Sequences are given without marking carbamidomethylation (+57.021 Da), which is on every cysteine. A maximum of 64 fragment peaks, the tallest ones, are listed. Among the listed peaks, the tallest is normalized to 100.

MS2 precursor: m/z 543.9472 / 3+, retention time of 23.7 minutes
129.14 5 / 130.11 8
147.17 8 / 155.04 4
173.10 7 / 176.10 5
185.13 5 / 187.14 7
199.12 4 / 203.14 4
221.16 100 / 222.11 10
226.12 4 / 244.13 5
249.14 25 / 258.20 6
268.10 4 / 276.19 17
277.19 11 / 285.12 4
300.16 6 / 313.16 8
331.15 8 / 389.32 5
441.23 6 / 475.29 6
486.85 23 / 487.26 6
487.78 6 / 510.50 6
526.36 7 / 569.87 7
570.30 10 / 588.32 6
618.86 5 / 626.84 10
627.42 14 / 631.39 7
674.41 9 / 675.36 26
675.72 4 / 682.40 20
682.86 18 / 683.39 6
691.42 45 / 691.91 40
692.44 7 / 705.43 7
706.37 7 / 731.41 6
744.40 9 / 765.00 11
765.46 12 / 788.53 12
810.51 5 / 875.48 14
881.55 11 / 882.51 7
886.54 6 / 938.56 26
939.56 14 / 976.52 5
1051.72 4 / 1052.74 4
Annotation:
- y1+, 147.17
- y2+, 276.19
- y3+, 389.32
- y5+, 631.39
- y6+, 744.40
- y7+, 881.55
- y7++, 441.23
- y8+, 938.56
- y9+, 1051.72
- y9++, 526.36
- y10++, 570.30
- y11++, 626.84
- y12++, 691.42
- y13++, 765.00
- b2+, 249.14
- b8+, 886.54
- y1-H2O+, 129.14
- y1-NH3+, 130.11
- y2-H2O+, 258.20
- y12-H2O++, 682.40
- b4-NH3+, 475.29
- b6-H2O+, 674.41
- b6-NH3+, 675.36
- b7-H2O+, 731.41
- a2+, 221.16
- y7+ isotope, 882.51
- y8+ isotope, 939.56
ID: TFENSIGHLNQLEK
Confidence in the match: 99%
Close rivals: none in contention
Elemental formula: C71H112N20O24; Calculated mass: 1628.8158 Da; Precursor mass error: +2.4 ppm; Backbone bonds with an ion: 12 of 13; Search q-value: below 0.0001; Protein match: FAD-dependent pyridine nucleotide-disulphide oxidoreductase (Nmar_1785, A9A3Y1); Protein positions: 58-71; Species: Nitrosopumilus maritimus; Neutral mass: 1628.820 Da; Residues the ladder does not order: N10-Q11

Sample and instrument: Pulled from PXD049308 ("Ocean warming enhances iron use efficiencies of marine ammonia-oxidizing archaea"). Species sampled: Nitrosopumilus maritimus SCM1. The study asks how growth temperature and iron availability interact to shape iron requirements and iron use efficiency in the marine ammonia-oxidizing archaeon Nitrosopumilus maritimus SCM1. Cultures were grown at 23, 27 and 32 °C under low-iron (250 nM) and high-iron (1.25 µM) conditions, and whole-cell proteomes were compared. Sample details: strain: SCM1; material: whole cells; medium: trace metal clean medium with 1 mM ammonia. Protease for the digest: trypsin. MS instrument: Orbitrap Fusion. Low-resolution MS/MS; allow 0.5 m/z on fragment masses.